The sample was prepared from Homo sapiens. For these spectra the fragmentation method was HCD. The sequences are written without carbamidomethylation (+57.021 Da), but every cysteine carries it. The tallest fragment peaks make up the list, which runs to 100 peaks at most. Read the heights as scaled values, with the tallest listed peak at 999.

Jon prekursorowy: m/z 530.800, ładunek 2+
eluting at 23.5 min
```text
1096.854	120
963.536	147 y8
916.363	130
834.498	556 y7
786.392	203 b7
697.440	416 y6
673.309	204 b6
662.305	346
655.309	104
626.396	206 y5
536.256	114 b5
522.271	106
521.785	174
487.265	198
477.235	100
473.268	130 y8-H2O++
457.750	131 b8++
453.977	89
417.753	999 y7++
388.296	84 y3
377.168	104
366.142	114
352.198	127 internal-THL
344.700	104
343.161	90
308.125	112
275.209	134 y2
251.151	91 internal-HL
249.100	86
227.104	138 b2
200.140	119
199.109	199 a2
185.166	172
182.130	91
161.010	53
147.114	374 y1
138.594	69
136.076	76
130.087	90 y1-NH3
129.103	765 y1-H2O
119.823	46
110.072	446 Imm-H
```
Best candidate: PEHATHLKK (0.99)
Modifications: none | Formula: C47H77N15O13 | Source protein: Serine/threonine-protein phosphatase 2A regulatory subunit B'' subunit alpha (PPP2R3A, Q06190) | Taxon: Homo sapiens | Neutral mass: 1059.585 Da